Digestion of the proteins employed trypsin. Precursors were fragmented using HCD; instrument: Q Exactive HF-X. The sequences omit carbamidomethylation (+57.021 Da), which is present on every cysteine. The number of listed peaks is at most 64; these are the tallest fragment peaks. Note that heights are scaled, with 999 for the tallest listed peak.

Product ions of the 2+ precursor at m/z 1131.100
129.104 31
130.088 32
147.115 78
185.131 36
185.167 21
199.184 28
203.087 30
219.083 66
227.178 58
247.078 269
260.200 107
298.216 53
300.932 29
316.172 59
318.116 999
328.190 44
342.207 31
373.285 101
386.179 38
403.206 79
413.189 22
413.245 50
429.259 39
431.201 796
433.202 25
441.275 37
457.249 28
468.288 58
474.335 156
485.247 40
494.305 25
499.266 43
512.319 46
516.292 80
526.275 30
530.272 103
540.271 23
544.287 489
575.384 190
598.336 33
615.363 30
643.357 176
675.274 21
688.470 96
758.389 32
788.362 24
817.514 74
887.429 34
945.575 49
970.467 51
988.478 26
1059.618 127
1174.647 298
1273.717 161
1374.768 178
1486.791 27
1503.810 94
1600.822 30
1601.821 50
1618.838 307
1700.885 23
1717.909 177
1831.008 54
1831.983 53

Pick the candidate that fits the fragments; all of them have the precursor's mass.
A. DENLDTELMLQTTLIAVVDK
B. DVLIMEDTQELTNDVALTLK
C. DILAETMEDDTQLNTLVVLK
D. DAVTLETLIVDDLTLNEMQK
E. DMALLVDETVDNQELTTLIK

Choice E, DMALLVDETVDNQELTTLIK.

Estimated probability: 99%
Matched peaks: 147.115 is y1 | 260.200 is y2 | 373.285 is y3 | 474.335 is y4 | 575.384 is y5 | 688.470 is y6 | 817.514 is y7 | 945.575 is y8 | 1059.618 is y9 | 1174.647 is y10 | 1273.717 is y11 | 1374.768 is y12 | 1503.810 is y13 | 1618.838 is y14 | 1717.909 is y15 | 1831.008 is y16 | 247.078 is b2 | 318.116 is b3 | 431.201 is b4 | 544.287 is b5 | 643.357 is b6 | 758.389 is b7 | 887.429 is b8 | 988.478 is b9 | 129.104 is y1-H2O | 130.088 is y1-NH3 | 1486.791 is y13-NH3 | 1600.822 is y14-H2O | 1601.821 is y14-NH3 | 1700.885 is y15-NH3 | 413.189 is b4-H2O | 526.275 is b5-H2O | 970.467 is b9-H2O | 219.083 is a2 | 403.206 is a4 | 516.292 is a5 | 615.363 is a6 | 185.131 is int AL | 199.184 is int LL-CO | 203.087 is int MA | 227.178 is int LL | 298.216 is int ALL | 316.172 is int MAL | 328.190 is int LVD | 429.259 is int MALL | 441.275 is int LLVD